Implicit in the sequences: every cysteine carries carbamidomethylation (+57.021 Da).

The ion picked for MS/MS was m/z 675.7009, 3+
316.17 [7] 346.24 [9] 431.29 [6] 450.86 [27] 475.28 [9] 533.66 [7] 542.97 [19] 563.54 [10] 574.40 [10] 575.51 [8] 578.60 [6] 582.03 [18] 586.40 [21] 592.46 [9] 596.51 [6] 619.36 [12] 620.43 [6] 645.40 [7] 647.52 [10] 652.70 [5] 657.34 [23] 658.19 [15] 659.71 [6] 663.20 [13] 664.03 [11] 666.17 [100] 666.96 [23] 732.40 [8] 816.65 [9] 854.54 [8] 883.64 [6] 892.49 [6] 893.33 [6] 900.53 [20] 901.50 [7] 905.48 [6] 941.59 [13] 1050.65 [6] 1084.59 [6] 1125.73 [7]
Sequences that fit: {"LQKLLEESPSPALDSEIR": 0.90}
Calculated mass: 2024.0790 Da; Matched intensity: 37%; Bonds covered: 7 of 17; Neutral mass: 2024.081 Da
Labelled peaks:
y8++	450.86
y10++	542.97
b10++	563.54
y11++	586.40
b5+	596.51
y5+	619.36
y5+ 13C	620.43
b12++	647.52
y6+	732.40
b7+	854.54
y16++	892.49
y8+	900.53
y8+ 13C	901.50
b8+	941.59
y10+	1084.59
b10+	1125.73

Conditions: The sample was obtained from Bacillus subtilis subsp. subtilis str. 168. Sample conditions: strain: 168 trp+; material: cells (intracellular proteins); extract: Arg-C digest; method: LTQ Orbitrap Elite, CID. Peptide fragmentation: CID. Fragments were measured at unit resolution, so match them within 0.5 m/z.